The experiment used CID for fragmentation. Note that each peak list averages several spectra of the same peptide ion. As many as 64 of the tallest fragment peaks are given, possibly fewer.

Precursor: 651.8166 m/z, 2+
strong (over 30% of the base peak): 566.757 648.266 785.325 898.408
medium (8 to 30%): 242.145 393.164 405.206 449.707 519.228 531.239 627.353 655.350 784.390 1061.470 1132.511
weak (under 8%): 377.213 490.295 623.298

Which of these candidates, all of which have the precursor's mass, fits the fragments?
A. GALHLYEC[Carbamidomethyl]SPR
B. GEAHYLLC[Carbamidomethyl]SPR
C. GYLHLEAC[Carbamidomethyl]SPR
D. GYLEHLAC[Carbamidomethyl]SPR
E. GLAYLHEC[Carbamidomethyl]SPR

Answer: E
The number of matched b and y ions is 8 for A, 3 for B, 3 for C, 3 for D and 15 for E.

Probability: 99%
Peak annotations:
y6 785.325
y7 898.408
y5 648.266
y9++ 566.757
y8++ 531.239
y4 519.228
y8 1061.470
b4 405.206
b6 655.350
b7 784.390
y6++ 393.164
b3 242.145
y7++ 449.707
y9 1132.511
a6 627.353
y10++ 623.298
a4 377.213